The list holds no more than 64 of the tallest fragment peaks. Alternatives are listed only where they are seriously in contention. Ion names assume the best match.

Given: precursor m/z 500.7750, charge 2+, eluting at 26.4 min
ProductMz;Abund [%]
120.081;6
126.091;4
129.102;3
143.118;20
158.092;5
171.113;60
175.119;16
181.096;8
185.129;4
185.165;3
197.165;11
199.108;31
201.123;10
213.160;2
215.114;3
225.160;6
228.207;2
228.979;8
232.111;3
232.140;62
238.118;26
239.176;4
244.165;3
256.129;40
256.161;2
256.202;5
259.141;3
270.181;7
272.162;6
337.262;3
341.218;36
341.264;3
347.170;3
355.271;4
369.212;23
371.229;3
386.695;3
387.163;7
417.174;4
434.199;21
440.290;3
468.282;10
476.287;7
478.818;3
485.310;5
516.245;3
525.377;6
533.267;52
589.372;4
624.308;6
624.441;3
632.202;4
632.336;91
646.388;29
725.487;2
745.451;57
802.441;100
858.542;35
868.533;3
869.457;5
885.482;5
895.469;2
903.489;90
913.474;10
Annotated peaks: 175.119: y1 +R, 232.140: y2 +G, 347.170: y3 +D, 434.199: y4 +S, 533.267: y5 +V, 632.336: y6 +V, 802.441: y8 +GI, 903.489: y9 +T, 199.108: b2 +PT, 256.129: b3 +G, 369.212: b4 +I, 468.282: b5 +V, 158.092: y1-NH3, 215.114: y2-NH3, 417.174: y4-NH3, 516.245: y5-NH3, 885.482: y9-H2O, 181.096: b2-H2O, 238.118: b3-H2O, 171.113: a2, 341.218: a4, 440.290: a5, 185.165: internal-IV-CO, 213.160: internal-IV, 270.181: internal-GIV, 272.162: internal-TGI, 371.229: internal-TGIV
Likeliest peptide: PTGIVVSDGR
Assignment confidence: 0.99
Mods: none
Elemental formula: C42H73N13O15
Calculated monoisotopic mass: 999.5349 Da
Matched intensity: 71%
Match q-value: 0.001
Neutral mass: 999.535 Da
Cleavage: one end was not made by the enzyme

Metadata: Conditions of this sample: organism: Metallosphaera javensis; material: whole cells; treatment: none (host monoculture). Proteins were cut into peptides with trypsin. Spectra were acquired by HCD fragmentation; the instrument was Orbitrap Exploris 480.